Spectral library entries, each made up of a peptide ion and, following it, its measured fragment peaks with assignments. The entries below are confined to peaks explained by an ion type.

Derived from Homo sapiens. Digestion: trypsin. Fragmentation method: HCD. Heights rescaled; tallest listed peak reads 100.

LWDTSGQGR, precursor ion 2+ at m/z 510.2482
159.091	7	W immonium
175.119	2	y1
217.081	1	internal DT
232.140	2	y2
272.175	26	a2
300.170	16	b2
302.112	4	internal WD
360.197	1	y3
415.196	4	b3
417.219	9	y4
445.193	5	y8-17^2+
504.251	14	y5
587.287	2	y6-18
605.299	34	y6
702.314	9	y7-18
720.325	100	y7
888.397	1	y8-18
906.404	15	y8
Confidence in the match: confident, 99%

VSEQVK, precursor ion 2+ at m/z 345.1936
129.102	3	y1-18
130.086	3	y1-17
147.112	4	y1
159.112	13	a2
187.108	1	b2
189.086	2	internal SE-28
217.081	3	internal SE
246.181	11	y2
356.227	7	y3-18
357.212	9	y3-17
374.238	7	y3
444.207	8	b4
485.270	11	y4-18
503.279	18	y4
573.289	2	y5-17
590.312	100	y5
Confidence in the match: confident, 99%

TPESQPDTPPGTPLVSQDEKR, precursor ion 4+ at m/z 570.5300
155.081	17	internal PG
171.113	14	a2
175.119	14	y1
181.098	4	b2-18
183.149	8	internal PL-28
185.091	4	internal PD-28
187.108	9	internal VS
199.108	17	b2
211.144	11	internal PL
213.087	22	internal PD
216.098	7	internal SQ
217.081	4	internal ES
227.102	8	internal PE
256.129	22	internal PGT
296.123	13	internal PES-18
303.214	15	y2
310.139	4	b3-18
310.212	5	internal PLV
314.134	17	internal PES
328.150	8	b3
353.180	10	internal TPPG
357.865	5	y9^3+
381.692	13	y6^2+
397.172	9	b4-18
415.183	7	b4
431.224	9	y7^2+
432.256	11	y3
442.193	15	internal PESQ
442.904	9	y12^3+
466.265	4	internal PGTPL
475.256	64	y13^3+
525.230	33	b5-18
536.293	51	y9^2+
543.241	56	b5
547.279	15	y4
563.318	14	internal PPGTPL
577.812	21	y10-18^2+
586.816	7	y10^2+
615.326	10	y11^2+
654.849	24	y12-18^2+
663.854	100	y12^2+
675.342	12	y5
703.376	11	y13-18^2+
712.381	91	y13^2+
737.309	4	b7-18
745.354	5	y6-17
755.319	15	b7
762.373	58	y6
762.902	6	y14^2+
838.355	19	b8-18
856.369	16	b8
861.440	30	y7
1071.578	43	y9
1229.653	6	y11
1326.702	7	y12
Confidence in the match: fairly confident, 85%
Other contenders: PTESQPDTPPGTPLVSQDEKR (doubtful, 5%)

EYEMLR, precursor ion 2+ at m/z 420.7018
136.076	48	Y immonium
158.093	6	y1-17
175.120	61	y1
261.091	4	internal EM
265.119	32	a2
271.177	11	y2-17
275.103	24	b2-18
288.204	64	y2
293.114	4	b2
402.218	3	y3-17
404.146	21	b3-18
530.277	47	y4-18
548.288	100	y4
711.350	6	y5
Confidence in the match: fairly confident, 95%